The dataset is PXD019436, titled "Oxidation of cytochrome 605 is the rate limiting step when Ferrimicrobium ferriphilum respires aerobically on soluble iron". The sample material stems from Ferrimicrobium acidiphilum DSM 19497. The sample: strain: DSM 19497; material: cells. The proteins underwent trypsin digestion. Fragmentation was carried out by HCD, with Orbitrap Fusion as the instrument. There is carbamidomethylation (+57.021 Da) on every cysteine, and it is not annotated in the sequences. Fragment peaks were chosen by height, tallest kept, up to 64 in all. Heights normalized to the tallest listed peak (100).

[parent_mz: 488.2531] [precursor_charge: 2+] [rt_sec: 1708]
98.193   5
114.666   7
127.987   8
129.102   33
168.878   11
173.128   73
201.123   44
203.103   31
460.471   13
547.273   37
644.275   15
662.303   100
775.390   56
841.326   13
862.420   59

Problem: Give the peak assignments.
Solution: 173.128 is a2, 201.123 is b2, 547.273 is y5, 662.303 is y6, 775.390 is y7, 862.420 is y8

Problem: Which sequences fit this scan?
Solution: LSIDDKEGV, 99%

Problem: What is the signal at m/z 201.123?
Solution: The peak at m/z 201.123 belongs to b2, i.e. the first 2 residues (LS), charge 1+.

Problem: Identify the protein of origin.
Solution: Putative GTPase (FEAC_06530, A0A0D8FX37), residues 312 to 320.